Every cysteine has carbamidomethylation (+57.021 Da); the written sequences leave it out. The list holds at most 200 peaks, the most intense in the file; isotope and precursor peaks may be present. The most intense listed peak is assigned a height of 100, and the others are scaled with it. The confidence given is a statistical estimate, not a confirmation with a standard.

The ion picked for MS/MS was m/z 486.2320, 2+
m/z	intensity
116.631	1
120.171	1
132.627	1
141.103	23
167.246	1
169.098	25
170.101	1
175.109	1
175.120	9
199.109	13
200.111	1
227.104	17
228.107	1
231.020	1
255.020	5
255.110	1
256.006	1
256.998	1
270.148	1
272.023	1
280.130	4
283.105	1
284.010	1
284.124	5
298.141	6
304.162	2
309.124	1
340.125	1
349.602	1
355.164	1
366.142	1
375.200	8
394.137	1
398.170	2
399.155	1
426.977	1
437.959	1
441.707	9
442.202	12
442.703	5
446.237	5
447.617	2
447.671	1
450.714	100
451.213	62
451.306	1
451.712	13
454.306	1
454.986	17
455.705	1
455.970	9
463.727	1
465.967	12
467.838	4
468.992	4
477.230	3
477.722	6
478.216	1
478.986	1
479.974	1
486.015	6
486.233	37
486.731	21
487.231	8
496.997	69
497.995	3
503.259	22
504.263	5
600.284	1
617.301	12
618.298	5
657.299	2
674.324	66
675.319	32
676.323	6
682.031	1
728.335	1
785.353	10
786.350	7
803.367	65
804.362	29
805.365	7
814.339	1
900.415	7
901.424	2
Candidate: APEGNGAAER
Chance of being right: 0.99
PTMs: none
Elemental formula: C38H62N14O16
Monoisotopic mass: 970.4468 Da
Precursor error: +2.7 ppm
Intensity explained: 71%
Bonds covered: 9 of 9
Organism: Homo sapiens
Measured neutral mass: 970.449 Da
Residues whose order the peaks leave open: none
Assignments: a2 (141.10), b2 (169.10), b2 isotope (170.10), y1 (175.12), int PE-CO (199.11), int PE-CO isotope (200.11), int PE (227.10), int PE isotope (228.11), a3 (270.15), b3-H2O (280.13), int PEG (284.12), b3 (298.14), y2 (304.16), b4 (355.16), y3 (375.20), int PEGN (398.17), y9-H2O++ (441.71), y9-NH3++ (442.20), y9-NH3++ isotope (442.70), y4 (446.24), y9++ (450.71), y9++ isotope (451.21), y9++ 2nd isotope (451.71), parent-H2O++ (477.23), parent-NH3++ (477.72), parent++ (486.23), parent++ isotope (486.73), parent++ 2nd isotope (487.23), y5 (503.26), y5 isotope (504.26), y6 (617.30), y7-NH3 (657.30), y7 (674.32), y8-H2O (785.35), y8-H2O isotope (786.35), y8 (803.37), y9 (900.42), y9 isotope (901.42)

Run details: The material is from Homo sapiens. Digestion protease: trypsin. Fragmented by HCD.